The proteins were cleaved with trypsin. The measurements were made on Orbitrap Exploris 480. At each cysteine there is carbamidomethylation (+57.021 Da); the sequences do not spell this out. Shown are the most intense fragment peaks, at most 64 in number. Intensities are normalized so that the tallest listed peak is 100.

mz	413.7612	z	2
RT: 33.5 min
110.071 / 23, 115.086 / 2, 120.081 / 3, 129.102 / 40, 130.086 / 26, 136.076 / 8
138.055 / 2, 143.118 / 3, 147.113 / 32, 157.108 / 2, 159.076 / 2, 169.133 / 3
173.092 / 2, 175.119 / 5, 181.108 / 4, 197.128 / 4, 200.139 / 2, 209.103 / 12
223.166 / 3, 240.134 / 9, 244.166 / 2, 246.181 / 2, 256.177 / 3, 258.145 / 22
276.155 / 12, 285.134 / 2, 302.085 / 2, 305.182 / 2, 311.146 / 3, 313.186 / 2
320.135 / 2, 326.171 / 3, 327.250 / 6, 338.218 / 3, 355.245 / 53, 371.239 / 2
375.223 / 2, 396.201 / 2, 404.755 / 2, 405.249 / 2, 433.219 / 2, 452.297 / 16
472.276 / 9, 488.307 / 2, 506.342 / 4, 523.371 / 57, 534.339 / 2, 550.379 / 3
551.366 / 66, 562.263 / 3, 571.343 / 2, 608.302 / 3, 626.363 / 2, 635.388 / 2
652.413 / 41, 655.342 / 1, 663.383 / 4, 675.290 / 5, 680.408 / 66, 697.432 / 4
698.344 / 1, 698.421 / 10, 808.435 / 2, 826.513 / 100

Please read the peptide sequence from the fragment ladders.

The precursor m/z of 413.7612 at charge 2+ translates to a neutral mass of 825.508 Da.

y-ion series, C-terminus onward, starting at 19.018 (water plus a proton):
y1 147.113: +128.095 = K
y2 276.155: +129.042 = E
y3 375.223: +99.068 = V
y4 472.276: +97.053 = P
y5 571.343: +99.067 = V
Last y ion to whole peptide (MH+): 255.17 = possibly R + V (order not shown)

Reading from the N-terminal end, the b series starts at a proton (1.007):
b2 256.177: +255.170 = possibly R + V (order not shown)
b3 355.245: +99.068 = V
b4 452.297: +97.052 = P
b5 551.366: +99.069 = V
b6 680.408: +129.042 = E
The gap from the last b ion to the whole peptide (MH+, less water) is 128.10, which corresponds to K

So far the sequence reads <255.170>VPVEK, with masses in place of the unread parts.

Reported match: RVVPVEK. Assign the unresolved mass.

RV accounts for the 255.170 gap (calc. 255.170).
The peptide's calculated mass is 825.507 Da.

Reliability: confident
Fragment matches: y1 at 147.113; y2 at 276.155; y3 at 375.223; y4 at 472.276; y5 at 571.343; b2 at 256.177; b3 at 355.245; b4 at 452.297; b5 at 551.366; b6 at 680.408; y1-H2O at 129.102; y1-NH3 at 130.086; y2-H2O at 258.145; b3-NH3 at 338.218; b5-NH3 at 534.339; b6-NH3 at 663.383; a3 at 327.250; a5 at 523.371; a6 at 652.413; parent-H2O++ at 404.755; parent-NH3++ at 405.249; parent at 826.513; internal VP-CO at 169.133; internal VP at 197.128; internal PVE at 326.171